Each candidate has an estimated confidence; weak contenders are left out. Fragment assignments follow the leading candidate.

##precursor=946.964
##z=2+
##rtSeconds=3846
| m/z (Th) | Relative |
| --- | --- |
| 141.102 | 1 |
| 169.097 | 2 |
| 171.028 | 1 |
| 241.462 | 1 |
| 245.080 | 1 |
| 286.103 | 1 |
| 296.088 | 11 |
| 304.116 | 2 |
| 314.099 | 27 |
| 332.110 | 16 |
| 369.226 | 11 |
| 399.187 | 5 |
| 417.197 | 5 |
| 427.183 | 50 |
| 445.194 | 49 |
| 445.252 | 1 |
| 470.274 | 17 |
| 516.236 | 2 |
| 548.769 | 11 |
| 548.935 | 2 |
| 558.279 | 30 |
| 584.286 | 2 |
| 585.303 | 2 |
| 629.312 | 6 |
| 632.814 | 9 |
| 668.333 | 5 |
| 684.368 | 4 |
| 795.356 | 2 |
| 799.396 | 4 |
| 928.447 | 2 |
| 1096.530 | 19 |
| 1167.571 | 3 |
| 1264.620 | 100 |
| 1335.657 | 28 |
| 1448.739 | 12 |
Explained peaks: y3 (369.226); y4 (470.274); y5 (585.303); y6 (684.368); y7 (799.396); y8 (928.447); y10 (1096.530); y10^2+ (548.769); y11 (1167.571); y11^2+ (584.286); y12 (1264.620); y12^2+ (632.814); y13 (1335.657); y13^2+ (668.333); y14 (1448.739); b2 (245.080); b3 (332.110); b4 (445.194); b5 (558.279); b6 (629.312); b3-H2O (314.099); b4-H2O (427.183); a3 (304.116); a4 (417.197); int. AP-CO (141.102); int. AP (169.097)
Proposed sequence: (fo)-ESSIIAPAPAEDVDTPPR (moderate, 80%); ES(fo)SIIAPAPAEDVDTPPR (very weak, 5%)
From protein: Histone-lysine N-methyltransferase EZH2 (EZH2, Q15910) | Location: 473-490 | Taxon: Homo sapiens | Observed mass: 1891.913 Da

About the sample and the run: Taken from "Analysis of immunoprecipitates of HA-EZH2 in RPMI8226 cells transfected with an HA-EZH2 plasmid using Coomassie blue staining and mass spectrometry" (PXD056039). The sample was obtained from Homo sapiens. Conditions of this sample: strain: RPMI8226; material: myeloma cell line immunoprecipitate; genotype: transfected with HA-EZH2 plasmid; treatment: anti-HA immunoprecipitation (bait HA-EZH2); extract: anti-HA immunoprecipitate, SDS-PAGE gel band, trypsin digest. Protein digestion was performed with trypsin. Mass spectrometer LTQ Orbitrap, fragmentation HCD.